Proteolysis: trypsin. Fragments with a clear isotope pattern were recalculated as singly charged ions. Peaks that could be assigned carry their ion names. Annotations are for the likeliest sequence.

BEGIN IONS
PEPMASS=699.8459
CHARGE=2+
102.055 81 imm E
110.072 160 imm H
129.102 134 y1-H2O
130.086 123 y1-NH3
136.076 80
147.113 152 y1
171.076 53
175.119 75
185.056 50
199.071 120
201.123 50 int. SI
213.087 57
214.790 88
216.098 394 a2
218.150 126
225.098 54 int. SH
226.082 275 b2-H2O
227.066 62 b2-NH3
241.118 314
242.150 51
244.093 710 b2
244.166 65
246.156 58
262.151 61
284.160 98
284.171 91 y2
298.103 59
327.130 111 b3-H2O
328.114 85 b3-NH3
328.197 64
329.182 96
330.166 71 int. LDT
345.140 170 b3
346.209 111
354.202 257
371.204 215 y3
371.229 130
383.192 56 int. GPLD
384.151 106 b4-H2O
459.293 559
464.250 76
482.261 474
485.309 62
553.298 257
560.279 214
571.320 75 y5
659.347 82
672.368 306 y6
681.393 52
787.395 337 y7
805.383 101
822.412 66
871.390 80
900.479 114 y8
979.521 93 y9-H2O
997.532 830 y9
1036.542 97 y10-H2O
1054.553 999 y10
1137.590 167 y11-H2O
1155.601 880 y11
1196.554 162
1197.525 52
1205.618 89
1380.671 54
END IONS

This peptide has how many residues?
Residues: 13.

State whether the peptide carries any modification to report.
The answer is no.

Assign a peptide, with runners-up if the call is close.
{"NETGPLDTSISHK": "99%"}

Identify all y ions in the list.
y1, y2, y3, y5, y6, y7, y8, y9, y10 and y11.

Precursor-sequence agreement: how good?
m/z calculated: 699.8466. Resulting error: -1.0 ppm.